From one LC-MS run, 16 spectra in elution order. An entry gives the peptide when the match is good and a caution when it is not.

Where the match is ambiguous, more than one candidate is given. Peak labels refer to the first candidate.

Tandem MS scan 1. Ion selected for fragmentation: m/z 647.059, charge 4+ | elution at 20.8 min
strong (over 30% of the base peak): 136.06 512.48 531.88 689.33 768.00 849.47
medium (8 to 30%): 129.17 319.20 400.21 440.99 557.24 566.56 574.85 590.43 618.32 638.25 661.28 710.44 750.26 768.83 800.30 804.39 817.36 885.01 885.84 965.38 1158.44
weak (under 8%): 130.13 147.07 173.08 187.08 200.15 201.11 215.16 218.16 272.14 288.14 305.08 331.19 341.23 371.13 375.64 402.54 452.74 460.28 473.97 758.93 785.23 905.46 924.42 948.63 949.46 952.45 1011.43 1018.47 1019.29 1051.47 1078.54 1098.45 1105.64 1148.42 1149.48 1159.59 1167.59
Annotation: 147.07 = y1, 218.16 = y2, 331.19 = y3, 460.28 = y4, 618.32 = y6, 689.33 = y7, 817.36 = y8, 1051.47 = y10, 371.13 = b3, 319.20 = b5 2+, 750.26 = b6, 375.64 = b6 2+, 924.42 = b8, 1011.43 = b9, 1148.42 = b10, 574.85 = b10 2+, 661.28 = b12 2+, 440.99 = b12 3+, 768.00 = b14 2+, 512.48 = b14 3+, 849.47 = b15 2+, 566.56 = b15 3+, 885.01 = b16 2+, 590.43 = b16 3+, 129.17 = y1-H2O, 200.15 = y2-H2O, 1149.48 = y11-NH3, 710.44 = b13 2+ or y14-H2O 2+, 136.06 = imm. Y
Match: K(+42.01)AEEHISSSHGDVDYAQASAELAK
Confidence in the match: probable
Next best: -

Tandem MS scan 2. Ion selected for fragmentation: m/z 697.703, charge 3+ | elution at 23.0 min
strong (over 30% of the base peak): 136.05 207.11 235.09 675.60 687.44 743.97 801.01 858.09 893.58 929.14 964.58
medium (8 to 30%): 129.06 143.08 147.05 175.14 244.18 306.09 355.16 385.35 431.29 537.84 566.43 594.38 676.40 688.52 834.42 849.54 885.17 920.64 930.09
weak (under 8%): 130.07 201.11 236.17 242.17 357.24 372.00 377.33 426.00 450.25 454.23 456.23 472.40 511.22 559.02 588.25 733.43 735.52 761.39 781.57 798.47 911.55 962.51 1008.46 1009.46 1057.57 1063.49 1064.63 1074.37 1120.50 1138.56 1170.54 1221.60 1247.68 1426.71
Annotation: 175.14 = y1, 431.29 = y3, 594.38 = y10 2+, 687.44 = y12 2+, 743.97 = y13 2+, 801.01 = y14 2+, 858.09 = y15 2+, 893.58 = y16 2+, 929.14 = y17 2+, 964.58 = y18 2+, 235.09 = b2, 306.09 = b3, 377.33 = b4, 566.43 = y15-H2O 3+, 588.25 = b6-NH3, 207.11 = a2, 537.84 = y9 2+ or b11 2+, 136.05 = imm. Y
Match: YAAANNLSVIGATK(+42.01)EDKQR
Confidence in the match: possible
Next best: -

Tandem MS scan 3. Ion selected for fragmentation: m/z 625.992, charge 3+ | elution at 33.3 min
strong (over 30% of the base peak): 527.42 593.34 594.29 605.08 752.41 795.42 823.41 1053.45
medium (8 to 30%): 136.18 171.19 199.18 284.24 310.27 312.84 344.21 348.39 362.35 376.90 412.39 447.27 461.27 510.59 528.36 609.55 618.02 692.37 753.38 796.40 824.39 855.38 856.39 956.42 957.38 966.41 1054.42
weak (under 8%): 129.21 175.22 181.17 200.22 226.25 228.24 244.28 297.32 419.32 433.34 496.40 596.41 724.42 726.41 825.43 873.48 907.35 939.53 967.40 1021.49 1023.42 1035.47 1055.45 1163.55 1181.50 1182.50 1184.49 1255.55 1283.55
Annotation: none
Match: no reliable match

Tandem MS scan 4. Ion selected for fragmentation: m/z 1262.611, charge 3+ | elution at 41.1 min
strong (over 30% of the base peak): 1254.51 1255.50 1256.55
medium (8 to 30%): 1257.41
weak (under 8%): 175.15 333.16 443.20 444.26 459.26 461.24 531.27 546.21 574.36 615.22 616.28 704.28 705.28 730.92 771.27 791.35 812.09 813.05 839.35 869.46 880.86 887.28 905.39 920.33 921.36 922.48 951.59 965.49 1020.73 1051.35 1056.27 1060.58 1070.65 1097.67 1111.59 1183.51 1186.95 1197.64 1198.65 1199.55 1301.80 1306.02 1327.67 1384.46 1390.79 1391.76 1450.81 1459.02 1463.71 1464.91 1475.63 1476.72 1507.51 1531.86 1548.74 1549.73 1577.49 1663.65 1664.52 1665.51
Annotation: 333.16 = y2, 461.24 = y3, 574.36 = y4, 905.39 = y7, 1450.81 = y13, 1301.80 = y23 2+, 1459.02 = y26 2+, 459.26 = b4, 546.21 = b5, 869.46 = b8, 1183.51 = b11, 1111.59 = b20 2+, 443.20 = y3-H2O, 615.22 = b6-H2O
Match: YSAHSSHVTNVSFTHNDSHLISTGGKDMSIIQWK via the M+1 peak
Confidence in the match: probable
Next best: -

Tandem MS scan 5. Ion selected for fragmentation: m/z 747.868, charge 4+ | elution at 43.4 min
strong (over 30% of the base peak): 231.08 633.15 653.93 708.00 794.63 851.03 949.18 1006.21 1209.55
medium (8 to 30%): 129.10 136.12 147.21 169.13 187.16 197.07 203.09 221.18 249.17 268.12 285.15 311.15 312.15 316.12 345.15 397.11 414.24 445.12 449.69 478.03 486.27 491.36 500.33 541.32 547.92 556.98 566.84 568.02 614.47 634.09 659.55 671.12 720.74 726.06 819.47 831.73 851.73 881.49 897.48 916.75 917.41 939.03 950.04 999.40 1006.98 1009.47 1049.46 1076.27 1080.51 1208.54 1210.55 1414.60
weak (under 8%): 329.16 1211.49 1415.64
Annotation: 147.21 = y1, 445.12 = y4, 659.55 = y11 2+, 1414.60 = y12, 708.00 = y12 2+, 831.73 = y14 2+, 939.03 = y16 2+, 449.69 = b8 2+, 999.40 = b9, 500.33 = b9 2+, 556.98 = b10 2+, 614.47 = b11 2+, 129.10 = y1-H2O, 187.16 = y2-NH3, 541.32 = y5-H2O, 1209.55 = b11-H2O, 881.49 = y15 2+ or b8-NH3, 136.12 = imm. Y, 1415.64 = y12 iso1
Match: GHK(+42.01)AGEEFTIDVTFPEEYHAENLKGK
Confidence in the match: possible
Next best: (+42.01)-GHKAGEEFTIDVTFPEEYHAENLKGK (unlikely)
Too few site-determining ions to place the modification firmly.

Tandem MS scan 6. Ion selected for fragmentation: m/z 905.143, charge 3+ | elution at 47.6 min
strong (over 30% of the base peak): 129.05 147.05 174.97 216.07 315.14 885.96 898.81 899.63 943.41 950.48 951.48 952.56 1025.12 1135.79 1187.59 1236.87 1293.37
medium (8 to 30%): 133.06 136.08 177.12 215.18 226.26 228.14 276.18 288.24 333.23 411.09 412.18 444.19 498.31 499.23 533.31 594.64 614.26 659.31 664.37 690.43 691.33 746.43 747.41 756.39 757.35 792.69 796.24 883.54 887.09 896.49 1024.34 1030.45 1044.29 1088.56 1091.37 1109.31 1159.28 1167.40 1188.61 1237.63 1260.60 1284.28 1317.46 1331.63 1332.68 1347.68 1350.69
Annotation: 147.05 = y1, 333.23 = y3, 533.31 = y5, 747.41 = y7, 943.41 = y9, 1030.45 = y10, 1167.40 = y11, 1135.79 = y21 2+, 1236.87 = y23 2+, 1293.37 = y24 2+, 444.19 = b4, 1317.46 = b12, 885.96 = b16 2+, 1091.37 = b20 2+, 129.05 = y1-H2O, 228.14 = y2-H2O, 659.31 = b12 2+ or a7, 1284.28 = b24 2+ or y24-H2O 2+
Match: KISN(+0.98)GEGVERVFQTHSPVVDSISVK
Confidence in the match: probable
Next best: -

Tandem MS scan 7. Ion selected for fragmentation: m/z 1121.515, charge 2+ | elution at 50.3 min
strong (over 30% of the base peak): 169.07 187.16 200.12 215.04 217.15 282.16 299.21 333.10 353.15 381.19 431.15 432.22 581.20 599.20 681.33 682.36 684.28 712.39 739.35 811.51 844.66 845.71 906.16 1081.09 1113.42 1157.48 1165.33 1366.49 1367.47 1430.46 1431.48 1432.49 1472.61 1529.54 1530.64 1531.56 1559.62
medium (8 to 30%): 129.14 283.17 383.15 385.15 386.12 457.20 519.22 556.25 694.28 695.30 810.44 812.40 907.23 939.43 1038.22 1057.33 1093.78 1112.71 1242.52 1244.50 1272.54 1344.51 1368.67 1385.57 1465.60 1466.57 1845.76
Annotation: 681.33 = y6, 1242.52 = y11, 1430.46 = y13, 1529.54 = y14, 906.16 = y17 2+, 215.04 = b2, 431.15 = b4, 599.20 = b6, 712.39 = b7, 811.51 = b8, 129.14 = y1-H2O, 200.12 = y2-H2O, 581.20 = b6-H2O, 694.28 = b7-H2O, 695.30 = b7-NH3, 187.16 = a2, 684.28 = a7, 1272.54 = a13, 1112.71 = p-NH3 2+
Match: LTDTPAIVSTDADEMSTQM(+15.99)AK via the M+1 peak
Confidence in the match: probable
Next best: -

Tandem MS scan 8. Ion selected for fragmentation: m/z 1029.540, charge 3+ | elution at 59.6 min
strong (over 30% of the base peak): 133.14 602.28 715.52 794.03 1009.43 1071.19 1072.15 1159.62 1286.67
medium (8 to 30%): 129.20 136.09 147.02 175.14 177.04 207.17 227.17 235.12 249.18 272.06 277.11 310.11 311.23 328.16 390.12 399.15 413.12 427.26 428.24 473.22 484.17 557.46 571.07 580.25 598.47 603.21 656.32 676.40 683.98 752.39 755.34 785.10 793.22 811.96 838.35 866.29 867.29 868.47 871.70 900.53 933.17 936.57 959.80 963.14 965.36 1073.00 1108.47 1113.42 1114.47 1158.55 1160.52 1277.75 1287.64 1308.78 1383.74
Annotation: none
Match: no reliable match

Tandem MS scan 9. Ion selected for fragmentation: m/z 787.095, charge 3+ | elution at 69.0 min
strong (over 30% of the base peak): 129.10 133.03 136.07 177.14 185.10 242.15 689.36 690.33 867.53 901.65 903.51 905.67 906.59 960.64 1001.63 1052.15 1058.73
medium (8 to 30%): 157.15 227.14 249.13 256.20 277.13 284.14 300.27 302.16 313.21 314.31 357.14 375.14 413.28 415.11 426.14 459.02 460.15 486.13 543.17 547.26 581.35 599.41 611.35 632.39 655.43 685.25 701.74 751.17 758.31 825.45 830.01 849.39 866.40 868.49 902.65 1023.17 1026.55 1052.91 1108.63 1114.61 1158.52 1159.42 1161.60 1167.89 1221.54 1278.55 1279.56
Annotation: 632.39 = y6, 689.36 = y7, 459.02 = y9 2+, 1158.52 = y11, 751.17 = y14 2+, 901.65 = y16 2+, 1001.63 = y18 2+, 1052.15 = y19 2+, 1108.63 = y20 2+, 256.20 = b3, 357.14 = b4, 157.15 = y1-H2O, 426.14 = b5-H2O, 690.33 = y7 iso1
Match: AAITSIWDKVDLEKVGGETLGR via the M+1 peak
Confidence in the match: probable
Next best: -

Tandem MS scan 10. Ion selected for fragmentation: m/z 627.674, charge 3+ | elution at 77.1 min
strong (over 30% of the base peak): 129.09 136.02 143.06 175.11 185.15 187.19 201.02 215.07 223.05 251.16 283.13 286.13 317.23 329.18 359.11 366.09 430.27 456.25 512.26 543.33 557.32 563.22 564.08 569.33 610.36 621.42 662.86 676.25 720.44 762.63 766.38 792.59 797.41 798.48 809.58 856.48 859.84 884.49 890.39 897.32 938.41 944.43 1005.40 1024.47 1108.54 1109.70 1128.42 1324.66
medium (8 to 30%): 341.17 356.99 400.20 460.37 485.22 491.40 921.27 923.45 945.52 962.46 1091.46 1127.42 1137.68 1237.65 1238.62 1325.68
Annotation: 317.23 = y3, 430.27 = y4, 543.33 = y5, 341.17 = y6 2+, 809.58 = y7, 938.41 = y8, 1108.54 = y10, 1237.65 = y11, 1324.66 = y12, 662.86 = y12 2+, 798.48 = y15 2+, 884.49 = y17 2+, 286.13 = b3, 356.99 = b4, 557.32 = b6, 129.09 = y1-H2O, 143.06 = a2, 1109.70 = y10 iso1, 1238.62 = y11 iso1, 1325.68 = y12 iso1
Match: LGDASLSEGLEQ(+0.98)HLLGLK
Confidence in the match: probable
Next best: -

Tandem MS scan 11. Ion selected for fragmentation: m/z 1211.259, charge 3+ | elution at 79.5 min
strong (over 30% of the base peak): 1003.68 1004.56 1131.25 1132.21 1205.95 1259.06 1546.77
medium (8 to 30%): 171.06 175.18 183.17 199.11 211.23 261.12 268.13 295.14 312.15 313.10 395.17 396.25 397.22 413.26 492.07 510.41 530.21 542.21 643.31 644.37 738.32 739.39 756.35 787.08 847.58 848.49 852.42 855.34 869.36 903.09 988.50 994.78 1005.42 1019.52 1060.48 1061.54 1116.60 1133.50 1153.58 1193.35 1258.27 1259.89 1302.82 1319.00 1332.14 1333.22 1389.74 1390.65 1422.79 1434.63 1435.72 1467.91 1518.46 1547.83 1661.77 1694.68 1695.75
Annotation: 175.18 = y1, 530.21 = y4, 1019.52 = y9, 510.41 = y9 2+, 1434.63 = y12, 1694.68 = y14, 1003.68 = y17 2+, 1060.48 = y18 2+, 1153.58 = y20 2+, 1259.06 = y22 2+, 1332.14 = y23 2+, 199.11 = b2, 312.15 = b3, 413.26 = b4, 756.35 = b8, 855.34 = b9, 395.17 = b4-H2O, 738.32 = b8-H2O, 171.06 = a2
Match: TPITQGTGVNFPIGEIPSQPYYHDMN(+0.98)SGVNLQR
Confidence in the match: likely
Next best: TPITQGTGVNFPIGEIPSQPYYHDMNSGVN(+0.98)LQR (unlikely)
Too few site-determining ions to place the modification firmly.

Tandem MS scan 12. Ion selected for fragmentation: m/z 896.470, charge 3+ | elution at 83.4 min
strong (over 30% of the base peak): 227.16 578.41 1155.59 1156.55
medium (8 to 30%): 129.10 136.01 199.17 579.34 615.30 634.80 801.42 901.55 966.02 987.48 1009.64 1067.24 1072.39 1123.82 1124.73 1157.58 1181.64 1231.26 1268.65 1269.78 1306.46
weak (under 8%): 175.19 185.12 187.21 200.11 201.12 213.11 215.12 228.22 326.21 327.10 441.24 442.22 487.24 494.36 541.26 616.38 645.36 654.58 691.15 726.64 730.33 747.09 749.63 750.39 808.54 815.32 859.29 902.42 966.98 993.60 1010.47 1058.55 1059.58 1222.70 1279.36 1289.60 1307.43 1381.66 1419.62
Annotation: 175.19 = y1, 487.24 = y4, 615.30 = y5, 730.33 = y6, 801.42 = y7, 987.48 = y9, 494.36 = y9 2+, 1058.55 = y10, 1155.59 = y11, 578.41 = y11 2+, 1268.65 = y12, 634.80 = y12 2+, 1381.66 = y13, 808.54 = y15 2+, 901.55 = y17 2+, 966.02 = y18 2+, 1009.64 = y19 2+, 1067.24 = y20 2+, 1123.82 = y21 2+, 1181.64 = y22 2+, 1231.26 = y23 2+, 227.16 = b2, 326.21 = b3, 441.24 = b4, 1072.39 = b10, 1306.46 = b12, 1419.62 = b13, 199.17 = a2, 136.01 = imm. Y, 616.38 = y5 iso1, 1059.58 = y10 iso1, 1156.55 = y11 iso1, 1269.78 = y12 iso1, 1307.43 = b12 iso1
Match: LLVDNN(+0.98)SEGEYAIIPASVADKIAQR
Confidence in the match: likely
Next best: LLVDN(+0.98)NSEGEYAIIPASVADKIAQR (unlikely)
Too few site-determining ions to place the modification firmly.

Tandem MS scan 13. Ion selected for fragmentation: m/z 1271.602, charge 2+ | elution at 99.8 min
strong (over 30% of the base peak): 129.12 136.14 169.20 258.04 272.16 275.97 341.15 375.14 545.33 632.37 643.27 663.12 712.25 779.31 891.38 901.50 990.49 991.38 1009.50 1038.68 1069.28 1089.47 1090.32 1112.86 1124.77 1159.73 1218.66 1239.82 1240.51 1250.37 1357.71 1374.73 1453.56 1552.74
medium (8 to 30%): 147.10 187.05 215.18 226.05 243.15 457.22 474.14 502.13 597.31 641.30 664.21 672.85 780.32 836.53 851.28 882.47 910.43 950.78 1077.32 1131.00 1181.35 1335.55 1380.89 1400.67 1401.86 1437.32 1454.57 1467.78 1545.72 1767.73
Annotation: 147.10 = y1, 275.97 = y2, 375.14 = y3, 545.33 = y5, 632.37 = y6, 779.31 = y7, 910.43 = y8, 1038.68 = y9, 1453.56 = y13, 1552.74 = y14, 1009.50 = y18 2+, 663.12 = b5, 891.38 = b7, 990.49 = b8, 1089.47 = b9, 882.47 = b15 2+, 129.12 = y1-H2O, 136.14 = imm. Y, 1454.57 = y13 iso1
Match: (+43.01)-AM(+15.99)TYHLDVVSAEQQMFSGLVEK
Confidence in the match: unlikely
Next best: -

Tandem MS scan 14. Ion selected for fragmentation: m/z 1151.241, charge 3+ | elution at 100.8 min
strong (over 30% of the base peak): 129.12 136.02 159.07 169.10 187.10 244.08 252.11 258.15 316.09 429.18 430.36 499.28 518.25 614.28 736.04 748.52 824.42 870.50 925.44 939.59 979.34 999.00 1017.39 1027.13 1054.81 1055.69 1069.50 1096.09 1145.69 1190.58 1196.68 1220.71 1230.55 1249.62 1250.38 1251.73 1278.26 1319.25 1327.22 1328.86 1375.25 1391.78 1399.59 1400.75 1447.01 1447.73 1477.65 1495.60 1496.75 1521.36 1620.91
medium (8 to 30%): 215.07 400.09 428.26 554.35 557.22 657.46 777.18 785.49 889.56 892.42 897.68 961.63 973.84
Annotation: 1399.59 = y11, 1220.71 = y20 2+, 1278.26 = y21 2+, 1391.78 = y23 2+, 316.09 = b2, 429.18 = b3, 215.07 = b3 2+, 400.09 = b6 2+, 557.22 = b9 2+, 1027.13 = b17 2+, 1230.55 = b20 2+, 1055.69 = b26 3+, 897.68 = b7 or b15-NH3 2+, 973.84 = b24-H2O 3+ or b24-NH3 3+, 136.02 = imm. Y, 159.07 = imm. W, 1400.75 = y11 iso1
Match: WELLQQVDTSTRTHN(+0.98)LEPYFESFINNLR
Confidence in the match: possible
Next best: WELLQQVDTSTRTHNLEPYFESFIN(+0.98)NLR (unlikely); WELLQQVDTSTRTHNLEPYFESFINN(+0.98)LR (unlikely); WELLQQVDTSTRTHNLEPYFESFINNLR(+0.98) (unlikely)
Too few site-determining ions to place the modification firmly.

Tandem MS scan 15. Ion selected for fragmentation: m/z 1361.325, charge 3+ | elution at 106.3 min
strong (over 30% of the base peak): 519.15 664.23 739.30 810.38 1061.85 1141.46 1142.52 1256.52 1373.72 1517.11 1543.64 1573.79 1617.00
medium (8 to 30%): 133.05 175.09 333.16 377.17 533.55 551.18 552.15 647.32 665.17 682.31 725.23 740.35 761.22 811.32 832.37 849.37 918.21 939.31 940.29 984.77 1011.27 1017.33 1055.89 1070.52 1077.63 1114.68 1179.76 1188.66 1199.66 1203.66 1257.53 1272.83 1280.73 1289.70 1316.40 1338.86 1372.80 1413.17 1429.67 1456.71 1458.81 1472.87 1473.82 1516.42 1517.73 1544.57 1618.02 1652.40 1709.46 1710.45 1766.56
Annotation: 333.16 = y3, 519.15 = y5, 682.31 = y6, 739.30 = y7, 810.38 = y8, 939.31 = y9, 1517.73 = y29 2+, 1055.89 = b20 2+, 1272.83 = y24-H2O 2+, 175.09 = y1 or b2, 740.35 = y7 iso1, 811.32 = y8 iso1, 940.29 = y9 iso1
Match: SSFNNINASISSINAYKQAVVS(+27.99)AQSSLDAM(+15.99)EAGYSVGTR
Confidence in the match: unlikely
Next best: SSFNNINASISSINAYKQAVVSAQS(+27.99)SLDAM(+15.99)EAGYSVGTR (unlikely)
Too few site-determining ions to place the modification firmly.

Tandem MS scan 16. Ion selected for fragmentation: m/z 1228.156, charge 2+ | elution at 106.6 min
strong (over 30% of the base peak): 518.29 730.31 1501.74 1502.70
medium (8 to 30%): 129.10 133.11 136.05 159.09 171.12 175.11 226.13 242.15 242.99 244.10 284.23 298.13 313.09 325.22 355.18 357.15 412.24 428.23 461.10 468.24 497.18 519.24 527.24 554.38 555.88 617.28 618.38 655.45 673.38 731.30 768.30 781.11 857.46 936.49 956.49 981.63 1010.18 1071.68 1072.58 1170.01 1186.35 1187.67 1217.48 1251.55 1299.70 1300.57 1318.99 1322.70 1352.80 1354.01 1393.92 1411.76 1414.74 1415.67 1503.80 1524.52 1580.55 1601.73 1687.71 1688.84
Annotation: none
Match: unassigned

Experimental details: Peptides were produced with trypsin as the protease. Instrument: Orbitrap Fusion; fragmentation: HCD. Low-resolution MS/MS; allow 0.5 m/z on fragment masses.